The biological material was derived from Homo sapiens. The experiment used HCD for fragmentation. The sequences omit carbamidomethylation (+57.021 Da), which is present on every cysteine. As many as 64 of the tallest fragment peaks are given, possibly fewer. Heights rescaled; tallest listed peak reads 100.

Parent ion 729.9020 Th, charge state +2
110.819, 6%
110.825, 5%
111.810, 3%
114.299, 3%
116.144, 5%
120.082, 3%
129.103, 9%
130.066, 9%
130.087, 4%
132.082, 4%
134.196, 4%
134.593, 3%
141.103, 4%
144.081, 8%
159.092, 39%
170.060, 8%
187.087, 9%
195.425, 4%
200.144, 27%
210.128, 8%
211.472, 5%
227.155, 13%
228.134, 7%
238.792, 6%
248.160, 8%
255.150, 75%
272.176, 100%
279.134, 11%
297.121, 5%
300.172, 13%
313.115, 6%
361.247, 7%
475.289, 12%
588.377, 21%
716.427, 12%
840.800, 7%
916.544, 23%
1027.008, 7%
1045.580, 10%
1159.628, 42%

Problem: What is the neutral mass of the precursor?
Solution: 1457.789 Da, found by subtracting 1.00728 from the m/z and multiplying the difference by 2.

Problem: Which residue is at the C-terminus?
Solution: The residue is lysine (K).

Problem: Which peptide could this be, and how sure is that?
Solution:
  WINESLQLNLTK 99%

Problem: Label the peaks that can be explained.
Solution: 129.103 y1-H2O+ | 130.087 y1-NH3+ | 159.092 W immonium | 228.134 int IN | 248.160 y2+ | 272.176 a2+ | 300.172 b2+ | 361.247 y3+ | 475.289 y4+ | 588.377 y5+ | 716.427 y6+ | 916.544 y8+ | 1045.580 y9+ | 1159.628 y10+